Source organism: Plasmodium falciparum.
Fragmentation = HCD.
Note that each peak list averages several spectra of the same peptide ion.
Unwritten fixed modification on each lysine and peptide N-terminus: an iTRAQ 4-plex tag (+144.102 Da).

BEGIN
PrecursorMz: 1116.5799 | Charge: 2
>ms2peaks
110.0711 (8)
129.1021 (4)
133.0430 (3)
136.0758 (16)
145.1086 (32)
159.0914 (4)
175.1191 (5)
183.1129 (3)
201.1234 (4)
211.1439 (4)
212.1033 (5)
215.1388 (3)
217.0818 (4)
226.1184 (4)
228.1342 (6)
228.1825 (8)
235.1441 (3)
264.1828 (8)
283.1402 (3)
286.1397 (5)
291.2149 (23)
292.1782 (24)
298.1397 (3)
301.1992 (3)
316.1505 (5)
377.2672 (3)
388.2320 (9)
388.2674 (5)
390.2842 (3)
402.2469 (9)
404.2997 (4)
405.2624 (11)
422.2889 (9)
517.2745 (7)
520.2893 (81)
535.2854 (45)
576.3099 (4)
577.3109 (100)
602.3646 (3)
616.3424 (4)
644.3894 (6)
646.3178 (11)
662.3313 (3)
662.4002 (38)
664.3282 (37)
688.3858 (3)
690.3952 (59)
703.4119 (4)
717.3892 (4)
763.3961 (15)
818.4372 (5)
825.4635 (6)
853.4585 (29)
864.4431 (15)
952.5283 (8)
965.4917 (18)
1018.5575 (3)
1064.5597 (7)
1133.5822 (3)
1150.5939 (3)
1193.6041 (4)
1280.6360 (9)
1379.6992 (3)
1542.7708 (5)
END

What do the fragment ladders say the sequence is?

Precursor: m/z 1116.5799; charge: 2+; neutral mass: 2231.145 Da.

Reading from the C-terminal end, the y series starts at water plus a proton (19.018):
y? 535.2854: +516.2676 = an unassigned stretch
y? 664.3282: +129.0428 = E
y? 763.3961: +99.0679 = V
y? 864.4431: +101.0470 = T
y? 965.4917: +101.0486 = T
y? 1064.5597: +99.0680 = V
y? 1193.6041: +129.0444 = E
y? 1280.6360: +87.0319 = S
y? 1379.6992: +99.0632 = V
y? 1542.7708: +163.0716 = Y
Intact peptide (MH+) less the final y ion: 689.38 = an unassigned stretch

With a proton (1.007) as the starting point, the b ladder from the N-terminus reads:
b1 292.1782: +291.1709 = F with the terminal +144.10
b2 405.2624: +113.0842 = L/I
b3 520.2893: +115.0269 = D
b4 577.3109: +57.0216 = G
b5 690.3952: +113.0843 = L/I
b6 853.4585: +163.0633 = Y
b7 952.5283: +99.0698 = V

Together the steps give FLDGLYVSEVTTVE<gap 516.2676>, with each open stretch written as its mass. L stands for leucine or isoleucine, which have the same mass.

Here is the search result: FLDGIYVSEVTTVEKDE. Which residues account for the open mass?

- K[iTRAQ4plex]DE: calculated 516.267, observed 516.2676
The whole peptide comes to 2231.145 Da, against 2231.145 measured.

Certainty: very high
Annotated peaks:
| m/z | ion |
|---|---|
| 136.0758 | Imm-Y |
| 145.1086 | intact tag |
| 183.1129 | int. VT-H2O |
| 201.1234 | int. VT |
| 217.0818 | int. SE |
| 264.1828 | a1 |
| 286.1397 | int. LDG |
| 292.1782 | b1 |
| 298.1397 | int. VSE-H2O |
| 316.1505 | int. VSE |
| 377.2672 | a2 |
| 388.2320 | int. KD |
| 402.2469 | int. EK |
| 405.2624 | b2 |
| 517.2745 | y3-H2O |
| 520.2893 | b3 |
| 535.2854 | y3 |
| 577.3109 | b4 |
| 602.3646 | int. TVEK |
| 616.3424 | int. VEKD |
| 646.3178 | y4-H2O |
| 662.4002 | a5 |
| 664.3282 | y4 |
| 690.3952 | b5 |
| 763.3961 | y5 |
| 825.4635 | a6 |
| 853.4585 | b6 |
| 864.4431 | y6 |
| 952.5283 | b7 |
| 965.4917 | y7 |
| 1064.5597 | y8 |
| 1150.5939 | b9-H2O |
| 1193.6041 | y9 |
| 1280.6360 | y10 |
| 1379.6992 | y11 |
| 1542.7708 | y12 |